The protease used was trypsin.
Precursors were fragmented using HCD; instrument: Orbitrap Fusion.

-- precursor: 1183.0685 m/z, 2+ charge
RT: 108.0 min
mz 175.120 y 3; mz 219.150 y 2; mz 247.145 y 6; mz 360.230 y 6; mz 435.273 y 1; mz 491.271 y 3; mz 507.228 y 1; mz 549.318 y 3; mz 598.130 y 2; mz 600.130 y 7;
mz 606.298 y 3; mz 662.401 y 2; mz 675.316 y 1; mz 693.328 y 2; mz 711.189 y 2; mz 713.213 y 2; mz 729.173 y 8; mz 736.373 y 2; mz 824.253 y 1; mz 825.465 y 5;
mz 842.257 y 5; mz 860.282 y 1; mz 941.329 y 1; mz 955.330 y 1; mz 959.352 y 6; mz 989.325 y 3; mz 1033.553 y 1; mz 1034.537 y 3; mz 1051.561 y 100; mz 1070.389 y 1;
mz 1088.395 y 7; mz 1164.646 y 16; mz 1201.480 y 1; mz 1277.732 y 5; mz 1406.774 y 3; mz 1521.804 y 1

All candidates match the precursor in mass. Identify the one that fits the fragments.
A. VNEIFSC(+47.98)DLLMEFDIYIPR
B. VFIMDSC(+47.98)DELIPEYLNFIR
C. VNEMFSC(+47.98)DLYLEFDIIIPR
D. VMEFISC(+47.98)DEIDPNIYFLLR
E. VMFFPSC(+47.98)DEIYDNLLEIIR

VFIMDSC(+47.98)DELIPEYLNFIR, listed as B. b and y ions that find a matching peak: 1 for A, 18 for B, 1 for C, 2 for D and 1 for E.

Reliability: strong, 90%
Annotated peaks: 175.120 y1, 219.150 a2, 247.145 b2, 360.230 b3, 435.273 y3, 491.271 b4, 507.228 int FIMD, 549.318 y4, 606.298 b5, 662.401 y5, 675.316 b6-H2O, 693.328 b6, 825.465 y6, 959.352 b8, 1033.553 y8-H2O, 1034.537 y8-NH3, 1051.561 y8, 1070.389 b9-H2O, 1088.395 b9, 1164.646 y9, 1201.480 b10, 1277.732 y10, 1406.774 y11, 1521.804 y12